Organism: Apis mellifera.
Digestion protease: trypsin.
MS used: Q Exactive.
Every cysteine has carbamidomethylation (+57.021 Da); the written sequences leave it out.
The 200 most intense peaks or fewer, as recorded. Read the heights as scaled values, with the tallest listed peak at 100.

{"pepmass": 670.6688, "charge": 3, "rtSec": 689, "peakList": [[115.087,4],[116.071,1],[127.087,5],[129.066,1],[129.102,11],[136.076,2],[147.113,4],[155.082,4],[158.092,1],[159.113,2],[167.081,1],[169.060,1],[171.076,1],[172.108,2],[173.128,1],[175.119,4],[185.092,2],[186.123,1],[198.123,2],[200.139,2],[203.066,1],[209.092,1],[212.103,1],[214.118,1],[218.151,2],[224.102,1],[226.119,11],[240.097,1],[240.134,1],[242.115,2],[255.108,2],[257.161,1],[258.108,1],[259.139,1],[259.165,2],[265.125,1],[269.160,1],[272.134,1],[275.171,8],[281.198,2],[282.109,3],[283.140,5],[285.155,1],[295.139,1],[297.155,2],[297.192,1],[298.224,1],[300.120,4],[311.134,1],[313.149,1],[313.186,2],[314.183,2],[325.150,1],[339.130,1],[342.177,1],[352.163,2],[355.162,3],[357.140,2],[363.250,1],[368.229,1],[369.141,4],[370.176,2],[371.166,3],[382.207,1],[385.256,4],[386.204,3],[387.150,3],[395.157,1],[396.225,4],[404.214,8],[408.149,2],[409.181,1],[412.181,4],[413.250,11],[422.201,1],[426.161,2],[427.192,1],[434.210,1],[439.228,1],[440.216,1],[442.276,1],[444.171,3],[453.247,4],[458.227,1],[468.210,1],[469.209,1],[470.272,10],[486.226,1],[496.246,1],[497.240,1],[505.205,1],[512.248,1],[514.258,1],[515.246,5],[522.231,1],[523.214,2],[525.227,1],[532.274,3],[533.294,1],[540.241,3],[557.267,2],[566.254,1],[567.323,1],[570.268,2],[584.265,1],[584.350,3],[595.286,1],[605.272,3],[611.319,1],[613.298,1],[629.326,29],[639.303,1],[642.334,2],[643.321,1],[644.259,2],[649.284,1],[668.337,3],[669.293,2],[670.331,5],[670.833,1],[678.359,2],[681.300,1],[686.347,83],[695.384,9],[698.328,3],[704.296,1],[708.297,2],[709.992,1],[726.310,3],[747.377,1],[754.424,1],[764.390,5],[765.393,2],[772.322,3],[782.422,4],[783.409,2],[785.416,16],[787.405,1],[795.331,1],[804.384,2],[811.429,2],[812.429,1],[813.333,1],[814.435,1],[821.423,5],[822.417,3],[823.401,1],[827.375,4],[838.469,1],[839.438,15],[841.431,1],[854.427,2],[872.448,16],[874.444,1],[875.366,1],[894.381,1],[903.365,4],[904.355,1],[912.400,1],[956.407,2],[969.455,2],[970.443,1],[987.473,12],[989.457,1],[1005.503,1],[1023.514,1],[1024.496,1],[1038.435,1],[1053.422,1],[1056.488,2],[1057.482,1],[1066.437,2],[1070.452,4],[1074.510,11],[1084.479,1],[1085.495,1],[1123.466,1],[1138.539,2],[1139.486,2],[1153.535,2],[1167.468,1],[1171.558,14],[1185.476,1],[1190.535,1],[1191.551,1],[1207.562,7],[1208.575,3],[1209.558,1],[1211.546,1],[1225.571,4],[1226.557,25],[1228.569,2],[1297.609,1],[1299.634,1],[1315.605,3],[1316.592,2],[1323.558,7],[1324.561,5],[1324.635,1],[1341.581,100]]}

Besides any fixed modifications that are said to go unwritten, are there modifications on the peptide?
No, none.

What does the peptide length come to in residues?
21 residues long.

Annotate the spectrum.
127.09 [GP-CO internal] | 129.07 [GA internal] | 129.10 [y1-H2O] | 147.11 [y1] | 155.08 [GP internal] | 167.08 [PS-H2O internal] | 185.09 [PS internal] | 186.12 [NV-CO internal] | 198.12 [b4-H2O^2] | 200.14 [b2] | 203.07 [SD internal] | 214.12 [NV internal] | 218.15 [y2] | 224.10 [SGP-H2O internal] | 226.12 [PQ internal] | 240.10 [QE-H2O internal] | 242.12 [SGP internal] | 257.16 [y3-H2O] | 258.11 [QE internal] | 275.17 [y3] | 282.11 [PSD-H2O internal] | 283.14 [GPQ internal] | 285.16 [ANV internal] | 295.14 [PQS-H2O internal] | 297.16 [b3-NH3] | 300.12 [PSD internal] | 313.15 [PQS internal] | 314.18 [b3] | 342.18 [ANVG internal] | 355.16 [PQE internal] | 357.14 [GPSD internal] | 382.21 [VGPQ internal] | 385.26 [a4] | 386.20 [y4-H2O] | 387.15 [PSDS internal] | 396.23 [b4-NH3] | 404.21 [y4] | 412.18 [GPQE internal] | 413.25 [b4] | 442.28 [a5] | 453.25 [b5-NH3] | 470.27 [b5] | 514.26 [y5-H2O] | 515.25 [y5-NH3] | 532.27 [y5] | 567.32 [b6] | 611.32 [y6-H2O] | 613.30 [b13^2] | 629.33 [y6] | 668.34 [y7-H2O] | 678.36 [b7-NH3] | 686.35 [y7] | 695.38 [b7] | 754.42 [a8] | 782.42 [b8] | 785.42 [y8] | 821.42 [b9-H2O] | 839.44 [b9] | 872.45 [y9] | 969.46 [y10-H2O] | 970.44 [y10-NH3] | 987.47 [y10] | 1005.50 [b11-H2O] | 1023.51 [b11] | 1056.49 [y11-H2O] | 1074.51 [y11] | 1138.54 [b12] | 1171.56 [y12] | 1207.56 [b13-H2O] | 1208.58 [b13-H2O M+1] | 1211.55 [y13-NH3] | 1225.57 [b13] | 1297.61 [y14-H2O] | 1315.61 [y14]

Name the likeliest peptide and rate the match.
{"KANVGPQSGPSDSVGPQEGAK": "99%"}

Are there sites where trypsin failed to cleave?
1 (after K1).

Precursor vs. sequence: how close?
The error is +1.6 ppm relative to the theoretical m/z of 670.6677.

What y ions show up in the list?
y1, y2, y3, y4, y5, y6, y7, y8, y9, y10, y11, y12 and y14.